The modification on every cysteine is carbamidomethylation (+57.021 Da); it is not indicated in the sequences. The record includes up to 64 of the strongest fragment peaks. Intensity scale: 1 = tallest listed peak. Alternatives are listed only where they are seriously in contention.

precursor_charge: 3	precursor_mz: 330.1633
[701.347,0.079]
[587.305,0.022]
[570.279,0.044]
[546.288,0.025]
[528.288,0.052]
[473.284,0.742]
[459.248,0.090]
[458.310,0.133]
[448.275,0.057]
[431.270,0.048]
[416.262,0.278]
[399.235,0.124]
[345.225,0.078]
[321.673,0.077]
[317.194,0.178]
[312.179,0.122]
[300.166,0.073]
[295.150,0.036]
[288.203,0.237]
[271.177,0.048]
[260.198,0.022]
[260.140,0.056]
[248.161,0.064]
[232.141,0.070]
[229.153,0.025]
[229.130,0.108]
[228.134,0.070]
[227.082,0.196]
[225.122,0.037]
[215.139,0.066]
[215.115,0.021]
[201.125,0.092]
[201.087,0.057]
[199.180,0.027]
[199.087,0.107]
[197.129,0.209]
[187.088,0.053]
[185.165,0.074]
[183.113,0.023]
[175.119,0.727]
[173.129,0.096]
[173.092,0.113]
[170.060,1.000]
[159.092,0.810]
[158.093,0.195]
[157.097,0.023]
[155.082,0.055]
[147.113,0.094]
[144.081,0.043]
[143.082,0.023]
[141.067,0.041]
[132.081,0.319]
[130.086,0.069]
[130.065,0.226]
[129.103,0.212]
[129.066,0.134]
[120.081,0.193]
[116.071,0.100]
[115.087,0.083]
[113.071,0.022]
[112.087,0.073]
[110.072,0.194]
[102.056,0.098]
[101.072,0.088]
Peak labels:
m/z 175.119: y1
m/z 312.179: y2
m/z 459.248: y3
m/z 587.305: y4
m/z 701.347: y5
m/z 158.093: y1-NH3
m/z 295.150: y2-NH3
m/z 570.279: y4-NH3
m/z 260.140: a2
m/z 101.072: imm. Q
m/z 110.072: imm. H
m/z 112.087: imm. R-NH3
m/z 120.081: imm. F
m/z 159.092: imm. W
Leading candidate: TWNQFHR 0.98
Molecular formula: C45H61N15O11 | Calculated monoisotopic mass: 987.4675 Da | Precursor mass error: +0.6 ppm | Explained intensity: 30% | Cleavages seen: 5 of 6 | Protein: NADP-dependent alcohol dehydrogenase C (NCU04823, V5IN22) | Position in protein: 109-115 | Taxon: Neurospora crassa | Residues whose order the peaks leave open: T1-W2

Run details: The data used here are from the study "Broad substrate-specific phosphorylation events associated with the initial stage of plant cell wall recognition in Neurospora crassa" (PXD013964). The analysed material came from Neurospora crassa. Sample conditions: strain: FGSC 2489; genotype: wild type; medium: Vogel's salts, pre-grown on 2% sucrose; treatment: D-galacturonic acid + L-rhamnose; dose: 1 mM each; time: 2 minute. Protease used: trypsin. MS/MS acquired on Q Exactive.